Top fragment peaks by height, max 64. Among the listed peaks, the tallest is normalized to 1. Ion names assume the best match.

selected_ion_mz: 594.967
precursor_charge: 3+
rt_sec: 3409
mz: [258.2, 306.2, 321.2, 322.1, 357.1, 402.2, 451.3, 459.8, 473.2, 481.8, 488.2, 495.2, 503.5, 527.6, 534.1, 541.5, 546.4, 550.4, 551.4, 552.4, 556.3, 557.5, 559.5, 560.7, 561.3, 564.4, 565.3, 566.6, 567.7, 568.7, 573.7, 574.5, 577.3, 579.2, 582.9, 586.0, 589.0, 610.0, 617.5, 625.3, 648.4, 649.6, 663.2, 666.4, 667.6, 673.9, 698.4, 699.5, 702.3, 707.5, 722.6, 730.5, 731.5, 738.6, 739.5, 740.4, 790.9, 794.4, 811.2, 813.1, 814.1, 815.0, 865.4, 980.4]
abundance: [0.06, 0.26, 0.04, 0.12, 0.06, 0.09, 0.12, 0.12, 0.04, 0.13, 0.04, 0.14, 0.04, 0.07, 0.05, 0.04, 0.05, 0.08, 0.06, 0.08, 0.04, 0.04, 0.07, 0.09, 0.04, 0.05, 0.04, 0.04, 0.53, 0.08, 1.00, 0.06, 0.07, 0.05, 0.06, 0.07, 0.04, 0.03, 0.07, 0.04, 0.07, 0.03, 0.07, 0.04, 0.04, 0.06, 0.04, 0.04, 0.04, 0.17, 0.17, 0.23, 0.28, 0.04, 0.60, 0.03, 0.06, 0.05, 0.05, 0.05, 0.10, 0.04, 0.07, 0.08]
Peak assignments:
| m/z | ion |
|---|---|
| 322.1 | y2 +M[Oxidation]R |
| 550.4 | y4 +ID |
| 663.2 | y5 +I |
| 794.4 | y6 +M |
| 865.4 | y7 +A |
| 980.4 | y8 +D |
| 610.0 | y10²⁺ +HT |
| 702.3 | b3 +[TMTpro]-IM[Oxidation]H |
| 402.2 | b4²⁺ +T |
| 459.8 | b5²⁺ +D |
| 495.2 | b6²⁺ +A |
| 560.7 | b7²⁺ +M |
| 617.5 | b8²⁺ +I |
| 673.9 | b9²⁺ +I |
| 731.5 | b10²⁺ +D |
| 481.8 | y8-H2O²⁺ |
| 722.6 | b10-H2O²⁺ |
Candidates, best first:
* [TMTpro]-IM[Oxidation]HTDAMIIDM[Oxidation]R	85%
* [TMTpro]-IM[Oxidation]HTDAM[Oxidation]IIDMR	10%
Molecular formula: C68[13C]7H128N18[15N]2O23S3
Calculated monoisotopic mass: 1781.8799 Da
Bonds covered: 9 of 11
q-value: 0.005
Source protein: Retinol-binding protein 3 (RBP3, P10745)
Location: 1071-1082
Protein's organism: Homo sapiens

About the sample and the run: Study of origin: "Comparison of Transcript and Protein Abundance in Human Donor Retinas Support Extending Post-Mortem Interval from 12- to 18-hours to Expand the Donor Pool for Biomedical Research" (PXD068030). This sample is of Homo sapiens origin. Sample conditions: material: retina (macular punch inferior to fovea); mixed in multiplex: post-mortem interval 12 h and 18 h, 7 donors; fraction: high pH fraction 23% acetonitrile. Peptides were generated by digestion with trypsin. MS/MS on Orbitrap Eclipse, fragmentation by CID. Fragment tolerance: 0.5 m/z.